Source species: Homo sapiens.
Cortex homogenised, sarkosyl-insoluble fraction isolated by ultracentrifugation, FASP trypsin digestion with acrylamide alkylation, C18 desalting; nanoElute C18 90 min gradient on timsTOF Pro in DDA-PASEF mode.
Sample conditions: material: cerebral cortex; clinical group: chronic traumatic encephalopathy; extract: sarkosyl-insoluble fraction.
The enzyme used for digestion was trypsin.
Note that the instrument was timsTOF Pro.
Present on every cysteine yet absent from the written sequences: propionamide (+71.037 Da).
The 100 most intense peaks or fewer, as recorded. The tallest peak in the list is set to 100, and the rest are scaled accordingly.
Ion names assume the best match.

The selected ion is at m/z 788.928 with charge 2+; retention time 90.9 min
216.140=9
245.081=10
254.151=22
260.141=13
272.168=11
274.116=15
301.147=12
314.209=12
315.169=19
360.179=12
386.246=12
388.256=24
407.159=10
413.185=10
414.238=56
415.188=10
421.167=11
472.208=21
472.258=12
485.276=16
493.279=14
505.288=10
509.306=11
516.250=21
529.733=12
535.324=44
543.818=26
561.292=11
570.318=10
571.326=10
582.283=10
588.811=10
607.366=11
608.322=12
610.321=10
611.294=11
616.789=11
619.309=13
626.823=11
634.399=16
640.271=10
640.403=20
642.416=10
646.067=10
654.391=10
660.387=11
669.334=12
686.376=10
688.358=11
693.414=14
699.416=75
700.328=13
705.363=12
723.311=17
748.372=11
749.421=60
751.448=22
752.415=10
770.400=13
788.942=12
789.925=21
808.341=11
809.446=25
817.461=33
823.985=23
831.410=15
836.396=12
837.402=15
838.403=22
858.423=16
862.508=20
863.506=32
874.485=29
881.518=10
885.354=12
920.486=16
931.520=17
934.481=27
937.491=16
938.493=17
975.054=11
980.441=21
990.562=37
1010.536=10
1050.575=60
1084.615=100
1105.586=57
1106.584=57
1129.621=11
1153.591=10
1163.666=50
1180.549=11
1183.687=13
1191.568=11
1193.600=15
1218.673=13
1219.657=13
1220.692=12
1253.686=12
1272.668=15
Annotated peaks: y3+ = 388.256, y4+ = 535.324, y5+ = 634.399, y6+ = 749.421, y7+ = 862.508, y8+ = 990.562, y9+ = 1105.586, y10+ = 1218.673, b4+ = 472.258, y9+ M+1 = 1106.584
Rank 1: ALCIDQLDVFLQK
Est. probability: 0.99
Alternative assignments: -
Chemical formula: C71H117N17O21S
Monoisotopic mass: 1575.8331 Da
Bonds covered: 8 of 12
From protein: RNA-binding protein 26 (RBM26, Q5T8P6)
Taxon: Homo sapiens
Neutral mass: 1575.841 Da